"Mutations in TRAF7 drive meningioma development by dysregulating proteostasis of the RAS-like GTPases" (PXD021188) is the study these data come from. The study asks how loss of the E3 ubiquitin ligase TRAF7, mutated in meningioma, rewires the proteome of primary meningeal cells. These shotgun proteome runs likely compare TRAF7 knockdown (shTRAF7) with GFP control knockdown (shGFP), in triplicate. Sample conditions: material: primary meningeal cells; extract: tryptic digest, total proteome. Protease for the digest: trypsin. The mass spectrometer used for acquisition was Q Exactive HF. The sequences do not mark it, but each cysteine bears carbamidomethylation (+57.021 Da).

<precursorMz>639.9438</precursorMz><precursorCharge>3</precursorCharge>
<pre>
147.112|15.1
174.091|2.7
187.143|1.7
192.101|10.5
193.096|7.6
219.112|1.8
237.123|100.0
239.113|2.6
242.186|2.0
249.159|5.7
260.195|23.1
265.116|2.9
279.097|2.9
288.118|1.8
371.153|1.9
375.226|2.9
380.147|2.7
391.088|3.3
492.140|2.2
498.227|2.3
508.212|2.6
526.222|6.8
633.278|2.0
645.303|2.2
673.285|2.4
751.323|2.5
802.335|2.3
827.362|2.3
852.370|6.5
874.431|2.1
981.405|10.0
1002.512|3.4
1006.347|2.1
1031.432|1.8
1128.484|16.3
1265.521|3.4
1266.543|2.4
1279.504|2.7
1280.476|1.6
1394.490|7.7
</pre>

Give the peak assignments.
y1+ = 147.11, a2+ = 237.12, TH internal = 239.11, y2-H2O+ = 242.19, y2+ = 260.20, b2+ = 265.12, YD internal = 279.10, DAT internal = 288.12, y3+ = 375.23, b3+ = 380.15, CDD internal = 391.09, TCDD internal = 492.14, y10++ = 633.28, y6+ = 751.32, y14++ = 827.36, y7+ = 852.37, y8+ = 981.41, y9+ = 1128.48

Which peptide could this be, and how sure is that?
TYDATTHFETTCDDIK
Confidence in the match: 99%
Could also be: none found

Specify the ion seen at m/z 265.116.
m/z 265.116 represents b2+, namely the first 2 residues (TY), charge 1+.

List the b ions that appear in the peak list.
b2 and b3.